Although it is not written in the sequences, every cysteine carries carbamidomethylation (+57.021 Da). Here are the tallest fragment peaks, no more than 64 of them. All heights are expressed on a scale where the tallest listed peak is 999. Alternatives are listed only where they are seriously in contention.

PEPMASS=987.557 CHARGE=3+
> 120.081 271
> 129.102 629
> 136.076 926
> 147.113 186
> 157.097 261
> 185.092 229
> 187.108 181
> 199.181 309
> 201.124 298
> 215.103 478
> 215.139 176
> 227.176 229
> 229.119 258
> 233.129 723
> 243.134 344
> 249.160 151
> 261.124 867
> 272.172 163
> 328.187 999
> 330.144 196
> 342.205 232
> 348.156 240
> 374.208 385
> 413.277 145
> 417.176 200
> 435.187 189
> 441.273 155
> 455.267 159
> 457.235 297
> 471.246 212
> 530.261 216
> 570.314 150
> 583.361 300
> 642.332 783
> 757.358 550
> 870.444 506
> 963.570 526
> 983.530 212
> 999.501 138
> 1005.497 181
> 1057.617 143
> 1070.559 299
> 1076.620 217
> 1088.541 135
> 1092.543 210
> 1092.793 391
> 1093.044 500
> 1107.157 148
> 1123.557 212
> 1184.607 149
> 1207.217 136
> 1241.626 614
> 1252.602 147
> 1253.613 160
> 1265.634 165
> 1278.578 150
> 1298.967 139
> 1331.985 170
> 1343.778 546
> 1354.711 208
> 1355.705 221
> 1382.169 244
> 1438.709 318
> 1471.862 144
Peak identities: 147.113 (y1 +K) | 1076.620 (y9) | 1343.778 (y12 +PGL) | 1471.862 (y13 +K) | 963.570 (y17++) | 1057.617 (y19++ +ST) | 185.092 (b2 +SP) | 348.156 (b3 +Y) | 435.187 (b4 +S) | 129.102 (y1-H2O) | 330.144 (b3-H2O) | 417.176 (b4-H2O) | 530.261 (b5-H2O) | 157.097 (a2) | 374.208 (int(LPY)) | 413.277 (int(LSLV)) | 455.267 (int(PPFI)) | 583.361 (int(PPFIK)) | 120.081 (immonium F) | 136.076 (immonium Y)
Putative peptide: SPYSLSLVSTPPFIKPGLPYMVQVLVK (confidence 90%)
Modified residues: none
Chemical formula: C142H226N30O36S
Bonds covered: 9 of 26
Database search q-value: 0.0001

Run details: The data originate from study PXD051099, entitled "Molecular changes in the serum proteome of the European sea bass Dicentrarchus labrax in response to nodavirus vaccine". Taxon: Dicentrarchus labrax. The sample: material: blood serum. The digest was prepared with trypsin. Recorded on Orbitrap Exploris 480.